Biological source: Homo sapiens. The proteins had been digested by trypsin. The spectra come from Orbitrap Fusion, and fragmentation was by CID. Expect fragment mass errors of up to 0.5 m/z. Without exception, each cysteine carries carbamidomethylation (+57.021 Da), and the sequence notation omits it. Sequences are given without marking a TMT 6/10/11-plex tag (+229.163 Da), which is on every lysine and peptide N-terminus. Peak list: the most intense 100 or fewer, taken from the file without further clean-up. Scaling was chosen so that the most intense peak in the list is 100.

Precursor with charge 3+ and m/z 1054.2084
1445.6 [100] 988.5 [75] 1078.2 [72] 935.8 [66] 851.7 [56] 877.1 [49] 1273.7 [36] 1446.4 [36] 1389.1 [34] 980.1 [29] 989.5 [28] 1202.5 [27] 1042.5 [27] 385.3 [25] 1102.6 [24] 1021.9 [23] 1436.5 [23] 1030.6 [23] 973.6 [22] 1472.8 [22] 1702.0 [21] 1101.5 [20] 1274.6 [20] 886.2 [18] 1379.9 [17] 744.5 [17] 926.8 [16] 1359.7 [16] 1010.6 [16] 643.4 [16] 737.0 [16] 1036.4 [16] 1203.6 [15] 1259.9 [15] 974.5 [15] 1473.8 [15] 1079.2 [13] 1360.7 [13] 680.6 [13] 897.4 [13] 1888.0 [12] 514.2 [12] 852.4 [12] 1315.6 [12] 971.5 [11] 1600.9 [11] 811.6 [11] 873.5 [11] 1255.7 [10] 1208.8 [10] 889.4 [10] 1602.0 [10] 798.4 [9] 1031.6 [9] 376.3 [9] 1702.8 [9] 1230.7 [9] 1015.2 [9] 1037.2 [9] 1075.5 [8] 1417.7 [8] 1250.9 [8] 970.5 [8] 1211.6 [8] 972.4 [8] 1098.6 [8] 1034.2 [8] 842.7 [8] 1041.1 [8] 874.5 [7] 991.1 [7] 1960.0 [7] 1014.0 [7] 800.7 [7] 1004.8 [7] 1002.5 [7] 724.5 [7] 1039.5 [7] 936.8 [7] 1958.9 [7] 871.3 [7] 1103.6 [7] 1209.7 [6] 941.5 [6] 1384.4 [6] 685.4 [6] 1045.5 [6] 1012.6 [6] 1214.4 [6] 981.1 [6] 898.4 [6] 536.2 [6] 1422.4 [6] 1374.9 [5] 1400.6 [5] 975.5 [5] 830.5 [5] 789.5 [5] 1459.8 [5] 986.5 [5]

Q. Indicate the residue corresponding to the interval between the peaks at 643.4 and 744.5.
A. Subtraction gives 101.1, which matches the residue mass of threonine (T) (101.0).

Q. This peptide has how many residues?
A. Residue count: 26.

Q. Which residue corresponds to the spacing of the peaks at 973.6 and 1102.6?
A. A difference of 129.0 is observed; it matches glutamate (E), residue mass 129.0.

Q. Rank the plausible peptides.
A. VMVDSLVEQEIQTSVATLDETEELPR - very high

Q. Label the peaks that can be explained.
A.
385.3	y(3)
514.2	y(4)
643.4	y(5)
744.5	y(6)
873.5	y(7)
988.5	y(8)
1101.5	y(9)
1202.5	y(10)
1273.7	y(11)
1459.8	y(13)
874.5	b(6)
973.6	b(7)
1102.6	b(8)
1230.7	b(9)
1359.7	b(10)
1472.8	b(11)
737.0	b(11)^2+
1600.9	b(12)
1702.0	b(13)
851.7	b(13)^2+
1888.0	b(15)
980.1	b(16)^2+
1259.9	b(21)^2+
1389.1	b(23)^2+
1445.6	b(24)^2+
970.5	y(8)-H2O
1255.7	y(11)-H2O
842.7	b(13)-H2O^2+
886.2	b(14)-H2O^2+
935.8	b(15)-H2O^2+
1078.2	b(18)-H2O^2+
1250.9	b(21)-H2O^2+
1379.9	b(23)-H2O^2+
1436.5	b(24)-H2O^2+
974.5	b(7) M+1
989.5	y(8) M+1
1103.6	b(8) M+1
1203.6	y(10) M+1
1274.6	y(11) M+1
1360.7	b(10) M+1
1473.8	b(11) M+1
1602.0	b(12) M+1
1702.8	b(13) M+1

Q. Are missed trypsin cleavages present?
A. Missed cleavages: none.